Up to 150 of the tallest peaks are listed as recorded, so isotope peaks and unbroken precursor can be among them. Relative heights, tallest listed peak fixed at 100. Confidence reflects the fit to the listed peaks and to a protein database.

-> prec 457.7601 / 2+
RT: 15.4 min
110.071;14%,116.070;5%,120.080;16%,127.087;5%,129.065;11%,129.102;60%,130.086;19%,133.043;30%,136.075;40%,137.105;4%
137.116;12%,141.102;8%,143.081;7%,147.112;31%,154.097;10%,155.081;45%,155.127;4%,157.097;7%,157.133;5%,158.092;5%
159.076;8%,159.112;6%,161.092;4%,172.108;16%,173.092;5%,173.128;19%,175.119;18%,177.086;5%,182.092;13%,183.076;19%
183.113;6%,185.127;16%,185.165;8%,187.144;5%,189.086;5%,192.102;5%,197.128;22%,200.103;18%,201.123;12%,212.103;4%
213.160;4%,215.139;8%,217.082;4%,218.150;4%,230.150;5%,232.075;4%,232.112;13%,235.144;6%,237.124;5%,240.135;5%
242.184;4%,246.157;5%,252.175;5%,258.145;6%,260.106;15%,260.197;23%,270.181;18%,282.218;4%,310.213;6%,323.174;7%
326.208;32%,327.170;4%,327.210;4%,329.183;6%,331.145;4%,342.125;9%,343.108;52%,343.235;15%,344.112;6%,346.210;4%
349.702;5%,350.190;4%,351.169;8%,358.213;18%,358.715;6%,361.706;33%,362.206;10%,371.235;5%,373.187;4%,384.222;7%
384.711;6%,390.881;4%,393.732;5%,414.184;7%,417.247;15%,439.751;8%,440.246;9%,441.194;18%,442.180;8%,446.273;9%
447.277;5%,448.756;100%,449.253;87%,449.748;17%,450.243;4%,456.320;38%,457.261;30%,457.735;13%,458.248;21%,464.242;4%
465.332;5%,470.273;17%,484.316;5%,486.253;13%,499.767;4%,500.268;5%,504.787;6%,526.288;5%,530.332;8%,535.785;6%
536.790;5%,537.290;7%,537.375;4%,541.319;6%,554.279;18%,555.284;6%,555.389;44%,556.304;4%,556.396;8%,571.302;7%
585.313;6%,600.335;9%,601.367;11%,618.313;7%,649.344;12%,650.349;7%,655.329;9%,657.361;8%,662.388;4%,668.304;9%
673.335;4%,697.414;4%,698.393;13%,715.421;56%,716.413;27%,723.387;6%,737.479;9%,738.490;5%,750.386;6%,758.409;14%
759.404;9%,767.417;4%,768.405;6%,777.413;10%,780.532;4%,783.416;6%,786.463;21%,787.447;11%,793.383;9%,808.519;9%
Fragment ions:
- 110.071: immonium H
- 129.102: y1-18
- 130.086: y1-17
- 147.112: y1
- 242.184: b2
- 260.197: y2
- 371.235: y3-18
- 384.711: b6^2
- 448.756: precursor-18^2
- 526.288: b4
- 655.329: b5
- 673.335: y5
- 750.386: b6-18
- 768.405: b6
Top candidate: KLHM[Oxidation]ELK
Chance of being right: 0.35
Runners-up: QALAREAR [0.10]
The evidence is split between these peptides.
Measured neutral mass: 913.506 Da

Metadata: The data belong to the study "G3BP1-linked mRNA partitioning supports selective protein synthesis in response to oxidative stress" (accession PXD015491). Taxon: Homo sapiens. The study asks how the stress granule nucleator G3BP1 partitions mRNAs and proteins under arsenite-induced oxidative stress in prostate cancer PC-3 cells. For proteomics, APEX proximity labelling compared heavy SILAC cells expressing APEX-G3BP1 with light SILAC cells expressing empty APEX vector, with or without arsenite. Biotinylated proteins were pulled down with streptavidin and the light and heavy samples were mixed per run. The protease here was trypsin. The spectra come from Orbitrap Fusion Lumos, and fragmentation was by HCD.